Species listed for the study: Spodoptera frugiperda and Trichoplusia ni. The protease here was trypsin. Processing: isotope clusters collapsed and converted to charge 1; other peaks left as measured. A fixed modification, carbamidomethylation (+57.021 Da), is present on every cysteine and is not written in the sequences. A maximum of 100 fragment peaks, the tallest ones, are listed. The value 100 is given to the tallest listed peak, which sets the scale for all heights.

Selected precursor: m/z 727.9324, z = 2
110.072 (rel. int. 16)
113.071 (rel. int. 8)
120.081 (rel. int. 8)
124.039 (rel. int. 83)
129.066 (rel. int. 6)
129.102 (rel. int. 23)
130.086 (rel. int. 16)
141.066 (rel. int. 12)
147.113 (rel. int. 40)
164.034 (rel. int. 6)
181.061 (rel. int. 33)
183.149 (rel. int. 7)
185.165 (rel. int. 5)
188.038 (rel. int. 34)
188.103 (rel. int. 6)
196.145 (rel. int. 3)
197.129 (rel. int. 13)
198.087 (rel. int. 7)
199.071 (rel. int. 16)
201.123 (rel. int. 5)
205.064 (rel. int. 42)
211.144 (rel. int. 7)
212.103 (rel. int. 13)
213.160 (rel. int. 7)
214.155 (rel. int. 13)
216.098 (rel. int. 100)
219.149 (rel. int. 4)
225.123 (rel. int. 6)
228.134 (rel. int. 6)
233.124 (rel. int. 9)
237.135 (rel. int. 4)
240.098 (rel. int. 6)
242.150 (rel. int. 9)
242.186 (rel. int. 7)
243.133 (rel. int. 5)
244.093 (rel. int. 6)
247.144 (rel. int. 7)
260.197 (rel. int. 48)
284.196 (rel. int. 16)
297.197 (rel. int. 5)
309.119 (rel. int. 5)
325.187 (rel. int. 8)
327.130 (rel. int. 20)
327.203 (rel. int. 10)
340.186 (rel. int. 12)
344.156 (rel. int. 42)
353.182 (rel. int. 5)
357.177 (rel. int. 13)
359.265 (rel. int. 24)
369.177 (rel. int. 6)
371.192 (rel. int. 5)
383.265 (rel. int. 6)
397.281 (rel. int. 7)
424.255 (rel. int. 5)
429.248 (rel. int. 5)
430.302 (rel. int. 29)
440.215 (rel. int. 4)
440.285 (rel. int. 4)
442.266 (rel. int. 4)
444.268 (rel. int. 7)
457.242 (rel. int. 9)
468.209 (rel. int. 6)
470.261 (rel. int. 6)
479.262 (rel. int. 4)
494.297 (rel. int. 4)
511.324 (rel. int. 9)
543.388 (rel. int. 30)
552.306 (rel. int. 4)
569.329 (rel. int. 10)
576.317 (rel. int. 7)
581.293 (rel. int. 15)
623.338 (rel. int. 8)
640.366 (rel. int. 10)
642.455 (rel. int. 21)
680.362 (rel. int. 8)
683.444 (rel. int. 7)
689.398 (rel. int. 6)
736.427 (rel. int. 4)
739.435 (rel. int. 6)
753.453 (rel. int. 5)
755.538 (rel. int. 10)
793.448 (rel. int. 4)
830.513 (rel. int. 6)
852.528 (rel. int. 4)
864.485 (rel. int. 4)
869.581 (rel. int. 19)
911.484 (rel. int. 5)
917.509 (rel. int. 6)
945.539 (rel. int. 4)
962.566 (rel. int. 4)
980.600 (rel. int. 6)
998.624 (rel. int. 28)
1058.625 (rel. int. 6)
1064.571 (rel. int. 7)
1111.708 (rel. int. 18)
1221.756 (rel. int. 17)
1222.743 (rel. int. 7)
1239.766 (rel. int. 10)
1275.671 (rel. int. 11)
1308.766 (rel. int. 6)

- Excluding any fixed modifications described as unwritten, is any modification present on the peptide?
  None.

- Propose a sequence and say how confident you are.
  SQQLENLVLAVLK 0.99

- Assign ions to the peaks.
  147.113 [y1], 260.197 [y2], 359.265 [y3], 430.302 [y4], 543.388 [y5], 642.455 [y6], 755.538 [y7], 869.581 [y8], 998.624 [y9], 1111.708 [y10], 1239.766 [y11], 216.098 [b2], 344.156 [b3], 457.242 [b4], 129.102 [y1-H2O], 130.086 [y1-NH3], 242.186 [y2-H2O], 1221.756 [y11-H2O], 1222.743 [y11-NH3], 198.087 [b2-H2O], 199.071 [b2-NH3], 327.130 [b3-NH3], 440.215 [b4-NH3], 188.103 [a2], 429.248 [a4], 185.165 [internal-LV-CO], 213.160 [internal-LV], 214.155 [internal-QL-CO], 225.123 [internal-LE-H2O], 228.134 [internal-NL], 242.150 [internal-QL], 243.133 [internal-LE], 244.093 [internal-EN], 284.196 [internal-VLA], 327.203 [internal-NLV], 353.182 [internal-QLE-H2O], 357.177 [internal-LEN], 371.192 [internal-QLE], 383.265 [internal-VLAV], 397.281 [internal-LVLA], 440.285 [internal-NLVL], 470.261 [internal-LENL]

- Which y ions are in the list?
  y1, y2, y3, y4, y5, y6, y7, y8, y9, y10 and y11.

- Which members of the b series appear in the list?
  b2, b3 and b4.